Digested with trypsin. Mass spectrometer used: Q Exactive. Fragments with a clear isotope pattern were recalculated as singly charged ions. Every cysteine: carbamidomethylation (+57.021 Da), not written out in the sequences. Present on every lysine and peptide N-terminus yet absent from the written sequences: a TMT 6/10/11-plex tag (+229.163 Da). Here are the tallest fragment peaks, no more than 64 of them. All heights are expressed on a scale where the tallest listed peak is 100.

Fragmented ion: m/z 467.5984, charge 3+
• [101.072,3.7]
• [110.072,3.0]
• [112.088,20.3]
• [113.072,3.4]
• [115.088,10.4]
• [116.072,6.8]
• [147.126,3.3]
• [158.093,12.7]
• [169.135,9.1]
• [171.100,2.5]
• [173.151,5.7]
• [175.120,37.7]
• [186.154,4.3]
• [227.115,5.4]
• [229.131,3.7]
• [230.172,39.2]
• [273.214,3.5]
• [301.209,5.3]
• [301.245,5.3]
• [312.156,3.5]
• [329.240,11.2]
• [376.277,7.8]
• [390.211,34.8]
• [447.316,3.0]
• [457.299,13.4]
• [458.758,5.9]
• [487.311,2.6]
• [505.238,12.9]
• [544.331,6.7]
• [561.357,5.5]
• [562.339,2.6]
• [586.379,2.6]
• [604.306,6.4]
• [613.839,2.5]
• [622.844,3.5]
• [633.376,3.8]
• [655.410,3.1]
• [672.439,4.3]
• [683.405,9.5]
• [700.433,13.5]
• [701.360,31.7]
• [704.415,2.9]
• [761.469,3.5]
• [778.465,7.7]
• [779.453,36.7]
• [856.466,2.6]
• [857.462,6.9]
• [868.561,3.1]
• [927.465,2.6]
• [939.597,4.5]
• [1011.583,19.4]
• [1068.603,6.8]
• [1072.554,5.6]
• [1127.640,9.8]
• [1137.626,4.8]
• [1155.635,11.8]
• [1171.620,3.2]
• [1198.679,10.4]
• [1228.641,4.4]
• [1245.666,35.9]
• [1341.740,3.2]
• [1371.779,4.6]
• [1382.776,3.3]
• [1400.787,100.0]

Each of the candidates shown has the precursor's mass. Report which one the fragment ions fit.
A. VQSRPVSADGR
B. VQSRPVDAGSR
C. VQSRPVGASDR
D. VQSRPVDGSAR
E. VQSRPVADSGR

D
The b and y ion matches total 11 for A, 13 for B, 11 for C, 15 for D and 11 for E.

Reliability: firm, 99%
What each peak is: Imm-Q (101.07), Imm-R-NH3 (112.09), y1-NH3 (158.09), y1 (175.12), y2-NH3 (229.13), cleaved tag (230.17), a1 (301.25), internal PVD (312.16), b1 (329.24), y4 (390.21), b2 (457.30), y5 (505.24), b3 (544.33), y6 (604.31), b10^2 (613.84), a4 (672.44), b4-NH3 (683.41), b4 (700.43), y7 (701.36), y8 (857.46), y9-NH3 (927.47), b7 (1011.58), b8 (1068.60), y10 (1072.55), a9 (1127.64), b9-H2O (1137.63), b9 (1155.64), precursor (1400.79)